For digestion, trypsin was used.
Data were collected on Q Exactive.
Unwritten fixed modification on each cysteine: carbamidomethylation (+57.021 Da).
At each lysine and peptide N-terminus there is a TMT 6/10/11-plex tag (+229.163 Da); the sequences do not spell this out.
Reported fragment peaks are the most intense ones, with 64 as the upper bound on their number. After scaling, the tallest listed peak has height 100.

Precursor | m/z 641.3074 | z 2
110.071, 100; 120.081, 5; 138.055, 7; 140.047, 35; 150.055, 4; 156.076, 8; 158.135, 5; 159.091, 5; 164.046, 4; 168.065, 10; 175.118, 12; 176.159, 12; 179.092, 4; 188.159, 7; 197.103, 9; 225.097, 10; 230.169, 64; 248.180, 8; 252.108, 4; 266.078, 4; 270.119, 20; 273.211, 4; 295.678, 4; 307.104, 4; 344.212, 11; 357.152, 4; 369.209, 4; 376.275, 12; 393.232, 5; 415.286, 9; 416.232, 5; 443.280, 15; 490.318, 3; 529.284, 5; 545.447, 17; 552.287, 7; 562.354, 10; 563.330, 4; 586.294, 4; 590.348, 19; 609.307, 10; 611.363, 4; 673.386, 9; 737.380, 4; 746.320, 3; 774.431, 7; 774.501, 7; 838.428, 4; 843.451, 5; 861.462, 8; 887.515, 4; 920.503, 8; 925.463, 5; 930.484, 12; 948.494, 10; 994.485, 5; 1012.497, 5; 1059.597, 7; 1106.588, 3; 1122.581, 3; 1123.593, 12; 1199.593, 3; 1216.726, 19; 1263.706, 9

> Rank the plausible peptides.
NVFM(ox)TSSHN [high, 99%]

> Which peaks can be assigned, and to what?
imm. H 110.071, imm. F 120.081, cleaved tag 230.169, y2-H2O+ 252.108, y2+ 270.119, b1+ 344.212, y3+ 357.152, a2+ 415.286, b2+ 443.280, a3+ 562.354, b3+ 590.348, precursor-CH4SO++ 609.307, b4-CH4SO+ 673.386, b4+ 737.380, b5-CH4SO+ 774.431, b5+ 838.428, b6-CH4SO+ 861.462, b6+ 925.463, b7-CH4SO+ 948.494, b7-H2O+ 994.485, b7+ 1012.497

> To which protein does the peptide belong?
Uncharacterized protein (NEMVEDRAFT_v1g207973, A7S7G4), residues 513 to 521.

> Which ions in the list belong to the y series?
y2 and y3.